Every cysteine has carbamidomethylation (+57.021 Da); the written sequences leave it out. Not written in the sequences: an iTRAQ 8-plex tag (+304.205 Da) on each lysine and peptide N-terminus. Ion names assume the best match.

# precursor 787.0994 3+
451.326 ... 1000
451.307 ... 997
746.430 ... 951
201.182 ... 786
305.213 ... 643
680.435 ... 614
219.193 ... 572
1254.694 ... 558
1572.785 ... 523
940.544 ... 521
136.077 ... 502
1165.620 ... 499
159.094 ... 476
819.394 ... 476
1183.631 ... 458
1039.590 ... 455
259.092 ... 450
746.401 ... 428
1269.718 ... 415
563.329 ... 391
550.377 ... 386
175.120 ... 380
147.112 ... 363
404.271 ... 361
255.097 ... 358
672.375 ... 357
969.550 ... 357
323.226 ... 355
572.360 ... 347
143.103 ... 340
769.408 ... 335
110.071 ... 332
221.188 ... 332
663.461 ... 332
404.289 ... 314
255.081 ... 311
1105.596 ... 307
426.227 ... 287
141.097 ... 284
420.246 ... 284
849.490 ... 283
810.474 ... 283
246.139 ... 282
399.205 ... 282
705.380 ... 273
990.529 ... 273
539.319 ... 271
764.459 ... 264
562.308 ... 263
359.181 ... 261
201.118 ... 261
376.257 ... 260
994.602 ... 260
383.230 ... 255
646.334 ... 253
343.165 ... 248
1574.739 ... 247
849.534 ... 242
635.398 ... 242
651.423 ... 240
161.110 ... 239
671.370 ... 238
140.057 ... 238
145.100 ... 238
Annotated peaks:
- y1, 451.33
- y3, 680.44
- b2, 562.31
- b4, 746.43
- y5-NH3, 849.49
- intact tag, 305.21
Peptide call: EQIAPFNIEFSVTQK, 90%
Elemental formula: C94[13C]14H171N25[15N]2O31 | Calculated mass: 2358.3045 Da | Precursor error: -11.9 ppm | Backbone bonds with an ion: 4 of 14

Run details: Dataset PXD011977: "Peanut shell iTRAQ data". Sample source (organism): Arachis hypogaea. Enzymatic digestion was performed using trypsin. Acquisition instrument: TripleTOF 5600.